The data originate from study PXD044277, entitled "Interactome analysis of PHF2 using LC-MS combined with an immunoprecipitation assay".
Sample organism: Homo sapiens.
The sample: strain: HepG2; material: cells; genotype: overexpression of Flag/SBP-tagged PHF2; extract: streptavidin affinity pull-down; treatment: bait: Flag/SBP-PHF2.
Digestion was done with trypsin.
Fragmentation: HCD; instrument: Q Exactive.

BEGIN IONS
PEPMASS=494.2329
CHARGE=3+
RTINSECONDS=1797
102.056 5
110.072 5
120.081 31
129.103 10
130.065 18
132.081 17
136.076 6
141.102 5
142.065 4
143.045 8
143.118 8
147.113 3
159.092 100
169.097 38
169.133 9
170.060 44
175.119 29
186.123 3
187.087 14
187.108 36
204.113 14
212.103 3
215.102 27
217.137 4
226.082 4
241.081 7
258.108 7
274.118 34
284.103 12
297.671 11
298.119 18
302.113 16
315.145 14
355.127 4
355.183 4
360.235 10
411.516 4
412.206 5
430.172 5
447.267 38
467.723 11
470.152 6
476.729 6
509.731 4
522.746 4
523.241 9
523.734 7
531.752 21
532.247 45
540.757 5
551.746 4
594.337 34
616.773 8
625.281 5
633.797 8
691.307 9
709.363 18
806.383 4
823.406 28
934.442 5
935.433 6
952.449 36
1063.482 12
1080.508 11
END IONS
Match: VDWQENDFSK[+57.0215]R
Probability correct: 90%
Chemical formula: C64H93N19O22
Calculated monoisotopic mass: 1479.6743 Da
Backbone bonds with an ion: 10 of 10
Protein match: Acetyl-CoA carboxylase 1 (ACACA, Q13085)
Residues: 267-277
Assignments: imm. W at 159.09, y(8)-NH3++ at 532.25, y(3)+ at 447.27, y(7)+ at 952.45, a(2)+ at 187.11, y(4)+ at 594.34, internal-DW-CO at 274.12, imm. F at 120.08, y(1)+ at 175.12, y(6)+ at 823.41, b(2)+ at 215.10, y(8)-H2O++ at 531.75, y(5)+ at 709.36, internal-DW at 302.11, internal-WQ at 315.15, y(8)-NH3+ at 1063.48, y(7)-H2O++ at 467.72, y(4)++ at 297.67, y(8)+ at 1080.51, y(2)+ at 360.24, y(10)++ at 691.31, y(9)++ at 633.80, internal-QE at 258.11, y(7)++ at 476.73, y(9)-NH3++ at 625.28, y(6)++ at 412.21, y(7)-H2O+ at 934.44, imm. E at 102.06, internal-DWQ at 430.17, y(8)++ at 540.76, y(6)-NH3+ at 806.38, y(5)++ at 355.18